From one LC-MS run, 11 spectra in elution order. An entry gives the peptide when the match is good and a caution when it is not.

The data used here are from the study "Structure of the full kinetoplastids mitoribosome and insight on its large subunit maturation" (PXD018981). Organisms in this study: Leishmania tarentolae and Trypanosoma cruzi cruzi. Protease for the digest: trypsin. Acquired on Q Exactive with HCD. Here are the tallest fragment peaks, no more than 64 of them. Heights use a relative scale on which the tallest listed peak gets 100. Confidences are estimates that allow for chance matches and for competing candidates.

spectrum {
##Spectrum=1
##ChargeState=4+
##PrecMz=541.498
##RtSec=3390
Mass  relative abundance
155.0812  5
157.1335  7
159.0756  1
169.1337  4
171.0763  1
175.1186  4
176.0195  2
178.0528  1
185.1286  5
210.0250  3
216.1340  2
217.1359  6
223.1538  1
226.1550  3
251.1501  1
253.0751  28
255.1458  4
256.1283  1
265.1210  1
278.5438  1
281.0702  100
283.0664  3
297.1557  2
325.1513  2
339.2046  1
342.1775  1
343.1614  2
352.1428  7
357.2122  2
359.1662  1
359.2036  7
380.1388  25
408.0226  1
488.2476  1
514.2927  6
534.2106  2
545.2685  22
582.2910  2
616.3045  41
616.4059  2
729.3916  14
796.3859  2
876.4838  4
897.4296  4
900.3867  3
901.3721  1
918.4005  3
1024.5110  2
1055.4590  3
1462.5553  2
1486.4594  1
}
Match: C(+39.99)HVPGTSKEC(+57.02)GTHLAGESPR (75%); other (25%)
Assigned peaks:
- y1, 175.1186
- y3, 359.2036
- y4, 488.2476
- y5, 545.2685
- y6, 616.3045
- y7, 729.3916
- y10, 1024.5110
- y10 3+, 342.1775
- b2, 281.0702
- b3, 380.1388
- b5, 534.2106
- y2-NH3, 255.1458
- a2, 253.0751
- a3, 352.1428
- int. PG, 155.0812
- int. LA-CO, 157.1335
- int. GT, 159.0756
- int. LA, 185.1286
- int. SK, 216.1340
- int. HL-CO, 223.1538
- int. HL, 251.1501
- int. PGT, 256.1283
- int. PGTS, 343.1614

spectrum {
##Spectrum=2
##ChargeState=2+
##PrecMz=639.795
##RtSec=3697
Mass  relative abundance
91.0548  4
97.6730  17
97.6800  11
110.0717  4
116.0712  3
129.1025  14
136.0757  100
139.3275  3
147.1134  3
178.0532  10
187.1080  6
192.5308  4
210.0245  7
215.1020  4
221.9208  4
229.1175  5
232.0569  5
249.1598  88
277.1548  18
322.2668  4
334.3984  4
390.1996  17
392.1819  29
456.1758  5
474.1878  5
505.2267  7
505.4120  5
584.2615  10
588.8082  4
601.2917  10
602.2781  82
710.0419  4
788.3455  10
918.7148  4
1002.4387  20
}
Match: YIDVADPN(+0.98)NEK (98%)
Mods: deamidation on N8
Calculated mass: 1277.5776 Da
Matched intensity: 77%
Assigned peaks:
- y1, 147.1134
- y3, 390.1996
- y4, 505.2267
- y5, 602.2781
- y7, 788.3455
- y9, 1002.4387
- b2, 277.1548
- b3, 392.1819
- y1-H2O, 129.1025
- a2, 249.1598
- int. DV-CO, 187.1080
- int. DV, 215.1020
- int. ID, 229.1175
- int. PN(+0.98)NE, 456.1758
- imm(Y), 136.0757

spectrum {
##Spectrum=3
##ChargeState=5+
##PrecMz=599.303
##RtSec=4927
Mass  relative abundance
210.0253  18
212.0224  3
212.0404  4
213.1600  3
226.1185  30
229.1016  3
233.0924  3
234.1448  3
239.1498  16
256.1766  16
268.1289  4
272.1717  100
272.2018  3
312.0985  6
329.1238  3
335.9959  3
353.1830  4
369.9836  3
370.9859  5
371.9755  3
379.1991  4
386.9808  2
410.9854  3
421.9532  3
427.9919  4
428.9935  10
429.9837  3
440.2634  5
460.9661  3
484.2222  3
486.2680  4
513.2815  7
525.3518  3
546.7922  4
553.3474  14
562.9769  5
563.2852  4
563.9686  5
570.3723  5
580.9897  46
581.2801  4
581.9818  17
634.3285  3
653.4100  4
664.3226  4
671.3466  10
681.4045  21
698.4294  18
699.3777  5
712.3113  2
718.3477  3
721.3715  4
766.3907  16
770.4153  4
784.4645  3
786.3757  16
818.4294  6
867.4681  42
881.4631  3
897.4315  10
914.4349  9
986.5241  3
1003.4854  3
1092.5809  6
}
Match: GKPMPSPAMPSTPPTTYSAPQPASVHAASK selected as M+1 (90%)
Mods: none
Calculated mass: 2990.4630 Da
Matched intensity: 17%
Assigned peaks:
- y2, 234.1448
- y5, 513.2815
- y7, 699.3777
- y8, 770.4153
- y9, 867.4681
- y11, 1092.5809
- y11 2+, 546.7922
- b8, 766.3907
- b9, 897.4315
- b6-NH3, 581.2801

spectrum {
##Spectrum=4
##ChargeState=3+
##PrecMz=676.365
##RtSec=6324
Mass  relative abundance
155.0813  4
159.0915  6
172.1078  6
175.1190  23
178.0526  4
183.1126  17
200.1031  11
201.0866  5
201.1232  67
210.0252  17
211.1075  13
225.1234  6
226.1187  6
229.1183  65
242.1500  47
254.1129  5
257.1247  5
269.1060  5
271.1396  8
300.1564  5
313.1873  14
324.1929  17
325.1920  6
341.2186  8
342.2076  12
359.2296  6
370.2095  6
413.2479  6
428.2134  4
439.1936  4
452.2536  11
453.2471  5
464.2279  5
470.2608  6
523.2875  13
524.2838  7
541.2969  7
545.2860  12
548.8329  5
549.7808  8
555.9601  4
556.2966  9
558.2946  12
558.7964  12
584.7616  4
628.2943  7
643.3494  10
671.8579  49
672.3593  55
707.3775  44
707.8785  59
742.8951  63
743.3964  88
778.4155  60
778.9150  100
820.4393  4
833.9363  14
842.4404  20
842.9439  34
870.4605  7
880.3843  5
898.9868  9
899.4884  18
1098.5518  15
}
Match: EVLQAAAGGLPMSVRPIC(+57.02)R selected as M+2 (99%)
Mods: carbamidomethylation on C18
Calculated mass: 2024.0659 Da
Matched intensity: 85%
Assigned peaks:
- y1, 175.1190
- y4, 545.2860
- y9 2+, 558.2946
- y11 2+, 643.3494
- y12 2+, 671.8579
- y13 2+, 707.3775
- y14 2+, 742.8951
- y15 2+, 778.4155
- y16 2+, 842.4404
- y17 2+, 898.9868
- b2, 229.1183
- b4, 470.2608
- b5, 541.2969
- y7-NH3, 870.4605
- y9-NH3, 1098.5518
- y9-NH3 2+, 549.7808
- y16-NH3 2+, 833.9363
- b2-H2O, 211.1075
- b3-H2O, 324.1929
- b4-H2O, 452.2536
- b5-H2O, 523.2875
- a2, 201.1232
- int. QA-CO, 172.1078
- int. QA, 200.1031
- int. LQ, 242.1500
- int. AAGG, 257.1247
- int. QAA, 271.1396
- int. LQA, 313.1873
- int. VLQ, 341.2186
- y9 2+ isotope, 558.7964
- y12 2+ isotope, 672.3593
- y13 2+ isotope, 707.8785
- y14 2+ isotope, 743.3964
- y15 2+ isotope, 778.9150
- y16 2+ isotope, 842.9439
- y17 2+ isotope, 899.4884

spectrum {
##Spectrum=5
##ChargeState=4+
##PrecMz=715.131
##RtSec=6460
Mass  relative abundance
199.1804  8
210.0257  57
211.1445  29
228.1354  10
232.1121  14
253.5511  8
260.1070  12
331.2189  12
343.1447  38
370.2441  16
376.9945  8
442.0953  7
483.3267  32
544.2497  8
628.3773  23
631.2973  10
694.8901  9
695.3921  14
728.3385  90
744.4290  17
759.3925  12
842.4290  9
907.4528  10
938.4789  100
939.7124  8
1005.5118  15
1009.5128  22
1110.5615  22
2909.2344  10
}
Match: KIQLPYKNGAGAFVC(+57.02)VTAPLPSHMEK selected as M+1 (90%)
Mods: carbamidomethylation on C15
Calculated mass: 2855.4826 Da
Matched intensity: 63%
Assigned peaks:
- y4, 544.2497
- y5, 631.2973
- y6, 728.3385
- y8, 938.4789
- y9, 1009.5128
- y10, 1110.5615
- b3, 370.2441
- b4, 483.3267
- b13 2+, 694.8901
- b14 2+, 744.4290
- int. LP, 211.1445
- int. VC(+57.02)-CO, 232.1121
- int. VC(+57.02), 260.1070
- b13 2+ isotope, 695.3921

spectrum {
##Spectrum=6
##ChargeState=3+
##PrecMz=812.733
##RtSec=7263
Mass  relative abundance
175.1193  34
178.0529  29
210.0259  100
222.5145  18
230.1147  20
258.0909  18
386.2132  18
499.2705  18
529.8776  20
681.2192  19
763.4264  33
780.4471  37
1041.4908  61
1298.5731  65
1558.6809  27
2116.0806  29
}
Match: RRGEPLAPPYPC(+57.02)PENPWGWR selected as M+1 (90%)
Mods: carbamidomethylation on C12
Calculated mass: 2434.1753 Da
Matched intensity: 54%
Assigned peaks:
- y1, 175.1193
- y8, 1041.4908
- y10, 1298.5731
- y12, 1558.6809
- b4, 499.2705
- b7, 780.4471
- b7-NH3, 763.4264
- int. PC(+57.02), 258.0909

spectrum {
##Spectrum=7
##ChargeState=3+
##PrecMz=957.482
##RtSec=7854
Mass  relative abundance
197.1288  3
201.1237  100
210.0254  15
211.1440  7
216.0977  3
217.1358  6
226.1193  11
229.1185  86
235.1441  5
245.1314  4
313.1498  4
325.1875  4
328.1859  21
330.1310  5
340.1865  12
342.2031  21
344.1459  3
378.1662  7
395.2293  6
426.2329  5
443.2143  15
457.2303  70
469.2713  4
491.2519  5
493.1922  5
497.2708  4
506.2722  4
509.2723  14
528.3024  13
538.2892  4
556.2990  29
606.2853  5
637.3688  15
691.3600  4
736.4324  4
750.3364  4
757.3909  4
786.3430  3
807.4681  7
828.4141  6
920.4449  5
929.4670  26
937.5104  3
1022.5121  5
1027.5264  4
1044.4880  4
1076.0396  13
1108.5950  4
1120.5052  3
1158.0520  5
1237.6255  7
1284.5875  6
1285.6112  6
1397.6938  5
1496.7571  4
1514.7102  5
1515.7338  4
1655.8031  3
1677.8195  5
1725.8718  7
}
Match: DILDVYPASGIAC(+57.02)EKETAEAVKNFTK selected as M+1 (99%)
Mods: carbamidomethylation on C13
Calculated mass: 2868.4215 Da
Matched intensity: 67%
Assigned peaks:
- y3, 395.2293
- y4, 509.2723
- y5, 637.3688
- y6, 736.4324
- y7, 807.4681
- y10, 1108.5950
- y11, 1237.6255
- y15, 1725.8718
- y19 2+, 1027.5264
- y20 2+, 1076.0396
- b2, 229.1185
- b3, 342.2031
- b4, 457.2303
- b5, 556.2990
- b5-H2O, 538.2892
- a2, 201.1237
- a5, 528.3024
- int. ASG, 216.0977
- int. PASG, 313.1498
- int. LDV, 328.1859
- int. DVY, 378.1662
- int. PASGI, 426.2329
- int. LDVY, 491.2519
- int. PASGIA, 497.2708

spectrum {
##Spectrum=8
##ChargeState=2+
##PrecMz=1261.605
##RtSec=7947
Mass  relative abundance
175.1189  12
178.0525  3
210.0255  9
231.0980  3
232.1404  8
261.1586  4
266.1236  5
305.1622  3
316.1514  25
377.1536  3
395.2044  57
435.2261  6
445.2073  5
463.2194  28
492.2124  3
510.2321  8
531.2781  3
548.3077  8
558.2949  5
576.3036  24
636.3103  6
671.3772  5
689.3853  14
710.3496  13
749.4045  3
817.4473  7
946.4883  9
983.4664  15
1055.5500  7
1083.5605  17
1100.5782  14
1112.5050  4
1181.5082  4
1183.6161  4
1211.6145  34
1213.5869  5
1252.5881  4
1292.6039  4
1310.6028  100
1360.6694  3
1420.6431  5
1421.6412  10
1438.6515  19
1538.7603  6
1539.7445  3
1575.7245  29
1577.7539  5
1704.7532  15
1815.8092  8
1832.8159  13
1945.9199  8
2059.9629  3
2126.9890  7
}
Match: SDLFLLQEHQPTESWSLDYGR selected as M+1 (99%)
Mods: none
Calculated mass: 2520.1921 Da
Matched intensity: 89%
Assigned peaks:
- y1, 175.1189
- y2, 232.1404
- y3, 395.2044
- y4, 510.2321
- y6, 710.3496
- y8, 983.4664
- y9, 1112.5050
- y11, 1310.6028
- y12, 1438.6515
- y13, 1575.7245
- y14, 1704.7532
- y15, 1832.8159
- y16, 1945.9199
- b3, 316.1514
- b4, 463.2194
- b5, 576.3036
- b6, 689.3853
- b7, 817.4473
- b8, 946.4883
- b9, 1083.5605
- b10, 1211.6145
- b13, 1538.7603
- b18, 2126.9890
- y11-H2O, 1292.6039
- y12-H2O, 1420.6431
- y12-NH3, 1421.6412
- y15-NH3, 1815.8092
- b4-H2O, 445.2073
- b5-H2O, 558.2949
- b6-H2O, 671.3772
- a4, 435.2261
- a5, 548.3077
- a9, 1055.5500
- a10, 1183.6161
- precursor-NH3 2+, 1252.5881
- int. TE, 231.0980
- int. LF, 261.1586
- int. HQ, 266.1236

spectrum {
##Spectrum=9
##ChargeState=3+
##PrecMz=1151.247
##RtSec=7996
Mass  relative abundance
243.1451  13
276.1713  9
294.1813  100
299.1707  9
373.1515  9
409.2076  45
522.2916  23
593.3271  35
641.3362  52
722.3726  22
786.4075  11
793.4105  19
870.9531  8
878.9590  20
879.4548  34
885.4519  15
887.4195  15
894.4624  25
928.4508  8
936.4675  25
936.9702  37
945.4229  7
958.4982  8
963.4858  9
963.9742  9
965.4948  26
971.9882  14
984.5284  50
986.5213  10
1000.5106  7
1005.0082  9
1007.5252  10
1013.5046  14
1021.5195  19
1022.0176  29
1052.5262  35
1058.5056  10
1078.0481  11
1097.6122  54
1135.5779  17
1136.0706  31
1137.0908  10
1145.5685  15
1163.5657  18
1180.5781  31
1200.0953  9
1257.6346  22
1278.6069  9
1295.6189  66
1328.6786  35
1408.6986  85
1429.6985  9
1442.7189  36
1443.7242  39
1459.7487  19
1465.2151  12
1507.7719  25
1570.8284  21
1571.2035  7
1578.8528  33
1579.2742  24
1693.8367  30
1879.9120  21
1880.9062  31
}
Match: VAQEGRPFVLC(+57.02)ANKWDAVLDQSATAEAIDFK selected as M+2 (99%)
Mods: carbamidomethylation on C11
Calculated mass: 3448.7085 Da
Matched intensity: 83%
Assigned peaks:
- y2, 294.1813
- y3, 409.2076
- y4, 522.2916
- y5, 593.3271
- y6, 722.3726
- y7, 793.4105
- y8, 894.4624
- y9, 965.4948
- y10, 1052.5262
- y11, 1180.5781
- y12, 1295.6189
- y13, 1408.6986
- y14, 1507.7719
- y16, 1693.8367
- y17, 1879.9120
- b3, 299.1707
- b6, 641.3362
- b8, 885.4519
- b9, 984.5284
- b10, 1097.6122
- b11, 1257.6346
- b12, 1328.6786
- b13, 1442.7189
- b14, 1570.8284
- b15 2+, 878.9590
- b16 2+, 936.4675
- b17 2+, 971.9882
- b18 2+, 1021.5195
- b19 2+, 1078.0481
- b20 2+, 1135.5779
- y2-H2O, 276.1713
- y11-NH3, 1163.5657
- y12-NH3, 1278.6069
- b17-NH3 2+, 963.4858
- int. NK, 243.1451
- int. WDA, 373.1515
- b15 2+ isotope, 879.4548
- b16 2+ isotope, 936.9702
- b18 2+ isotope, 1022.0176
- b20 2+ isotope, 1136.0706
- b13 isotope, 1443.7242
- y17 isotope, 1880.9062

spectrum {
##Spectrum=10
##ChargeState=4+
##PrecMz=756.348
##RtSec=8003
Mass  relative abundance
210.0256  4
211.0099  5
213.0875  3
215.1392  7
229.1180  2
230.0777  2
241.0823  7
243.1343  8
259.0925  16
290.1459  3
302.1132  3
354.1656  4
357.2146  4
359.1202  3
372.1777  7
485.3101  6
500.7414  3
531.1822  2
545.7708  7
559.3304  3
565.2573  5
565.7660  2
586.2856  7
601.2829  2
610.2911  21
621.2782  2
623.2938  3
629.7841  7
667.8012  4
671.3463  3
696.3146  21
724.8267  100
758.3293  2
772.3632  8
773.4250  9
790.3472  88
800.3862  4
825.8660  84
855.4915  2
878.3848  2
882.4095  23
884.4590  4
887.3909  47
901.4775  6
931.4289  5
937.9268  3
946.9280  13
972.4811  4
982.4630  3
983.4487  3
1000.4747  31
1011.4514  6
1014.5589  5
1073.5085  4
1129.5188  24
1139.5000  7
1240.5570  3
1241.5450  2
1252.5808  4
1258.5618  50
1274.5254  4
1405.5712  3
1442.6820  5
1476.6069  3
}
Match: KVENDWDIEELAMGGDEAAMEEIRDR selected as M+1 (99%)
Mods: none
Calculated mass: 3020.3492 Da
Matched intensity: 90%
Assigned peaks:
- y2, 290.1459
- y4, 559.3304
- y9 2+, 545.7708
- y10 2+, 610.2911
- y11 2+, 667.8012
- y12 2+, 696.3146
- y13 2+, 724.8267
- y14 2+, 790.3472
- y15 2+, 825.8660
- y16 2+, 882.4095
- y17 2+, 946.9280
- y18 2+, 1011.4514
- b3, 357.2146
- b5, 586.2856
- b6, 772.3632
- b7, 887.3909
- b8, 1000.4747
- b8 2+, 500.7414
- b9, 1129.5188
- b9 2+, 565.2573
- b10, 1258.5618
- b10 2+, 629.7841
- b12, 1442.6820
- y5-NH3, 671.3463
- y6-NH3, 800.3862
- y7-NH3, 931.4289
- y9-NH3, 1073.5085
- y10-H2O 2+, 601.2829
- y17-H2O 2+, 937.9268
- b8-H2O, 982.4630
- b8-NH3, 983.4487
- b10-H2O, 1240.5570
- b10-NH3, 1241.5450
- a8, 972.4811
- int. IE-CO, 215.1392
- int. VE, 229.1180
- int. ND, 230.0777
- int. EE-H2O, 241.0823
- int. IE, 243.1343
- int. EE, 259.0925
- int. DW, 302.1132
- int. IEE-H2O, 354.1656
- int. END, 359.1202
- int. IEE, 372.1777
- int. NDWD, 531.1822

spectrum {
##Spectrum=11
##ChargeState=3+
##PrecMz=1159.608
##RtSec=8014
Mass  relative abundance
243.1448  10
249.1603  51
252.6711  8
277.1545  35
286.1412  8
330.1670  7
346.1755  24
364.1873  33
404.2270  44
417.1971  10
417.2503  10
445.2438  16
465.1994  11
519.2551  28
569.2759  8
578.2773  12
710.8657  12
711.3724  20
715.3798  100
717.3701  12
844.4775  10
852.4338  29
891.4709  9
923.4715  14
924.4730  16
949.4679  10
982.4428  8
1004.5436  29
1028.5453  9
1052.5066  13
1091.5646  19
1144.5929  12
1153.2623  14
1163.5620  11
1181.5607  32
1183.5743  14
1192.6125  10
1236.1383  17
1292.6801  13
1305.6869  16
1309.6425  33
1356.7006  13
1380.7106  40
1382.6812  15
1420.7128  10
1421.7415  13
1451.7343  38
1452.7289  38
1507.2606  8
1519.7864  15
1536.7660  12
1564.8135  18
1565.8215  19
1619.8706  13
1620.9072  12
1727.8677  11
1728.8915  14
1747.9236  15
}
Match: LYSVDANKLSTLDVVQYLAAKEEAHPVDWAK selected as M+3 (85%); LYSVDANKLSTLDVVQ(+0.98)YLAAKEEAHPVDWAK selected as M+2 (15%)
The extra dalton could be deamidation or an isotope peak.
Mods: none
Calculated mass: 3472.7878 Da
Matched intensity: 79%
Assigned peaks (best match):
- y3, 404.2270
- y4, 519.2551
- y6, 715.3798
- y7, 852.4338
- y8, 923.4715
- y9, 1052.5066
- y10, 1181.5607
- y11, 1309.6425
- y12, 1380.7106
- y13, 1451.7343
- y14, 1564.8135
- y15, 1727.8677
- b2, 277.1545
- b3, 364.1873
- b5, 578.2773
- b8, 891.4709
- b9, 1004.5436
- b10, 1091.5646
- b11, 1192.6125
- b12, 1305.6869
- b13, 1420.7128
- b13 2+, 710.8657
- b14, 1519.7864
- y10-H2O, 1163.5620
- y13-H2O 2+, 717.3701
- b3-H2O, 346.1755
- b4-H2O, 445.2438
- b16-H2O, 1728.8915
- a2, 249.1603
- int. NK, 243.1448
- int. VDA, 286.1412
- int. TLD, 330.1670
- int. STLD, 417.1971
- int. YSVD, 465.1994
- b13 2+ isotope, 711.3724
- y8 isotope, 924.4730
- y13 isotope, 1452.7289
- y14 isotope, 1565.8215